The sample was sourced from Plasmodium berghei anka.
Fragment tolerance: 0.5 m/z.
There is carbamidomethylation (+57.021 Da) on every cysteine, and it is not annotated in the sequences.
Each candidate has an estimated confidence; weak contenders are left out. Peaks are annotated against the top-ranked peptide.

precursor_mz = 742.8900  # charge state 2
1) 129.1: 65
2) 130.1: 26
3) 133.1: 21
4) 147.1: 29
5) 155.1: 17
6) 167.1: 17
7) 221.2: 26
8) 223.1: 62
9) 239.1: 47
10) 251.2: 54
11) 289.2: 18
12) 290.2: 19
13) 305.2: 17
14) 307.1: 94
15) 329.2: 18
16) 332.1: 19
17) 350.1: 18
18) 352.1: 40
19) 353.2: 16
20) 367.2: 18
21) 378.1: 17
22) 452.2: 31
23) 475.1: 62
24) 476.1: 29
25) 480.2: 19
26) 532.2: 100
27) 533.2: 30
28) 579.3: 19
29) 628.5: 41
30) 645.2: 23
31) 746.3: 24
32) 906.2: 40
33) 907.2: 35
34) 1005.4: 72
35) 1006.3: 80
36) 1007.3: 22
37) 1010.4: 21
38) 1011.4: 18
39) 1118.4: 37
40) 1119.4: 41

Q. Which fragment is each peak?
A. y1 +K at 147.1, y2 +C at 307.1, y3 +A at 378.1, y4 +P at 475.1, y5 +G at 532.2, y6 +L at 645.2, y7 +T at 746.3, y8 +C at 906.2, y9 +V at 1005.4, y10 +I at 1118.4, y11²⁺ +H at 628.5, b3 +KTH at 367.2, b4 +I at 480.2, b5 +V at 579.3, b9 at 1010.4, b3-NH3 at 350.1, a4 at 452.2, y5 13C at 533.2

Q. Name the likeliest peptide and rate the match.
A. KTHIVCTLGPACK, probability 0.99

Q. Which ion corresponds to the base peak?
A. m/z 532.2 = y5; the last 5 residues (GPACK), charge 1+.

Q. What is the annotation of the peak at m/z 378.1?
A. m/z 378.1: y3, the last 3 residues (ACK), charge 1+.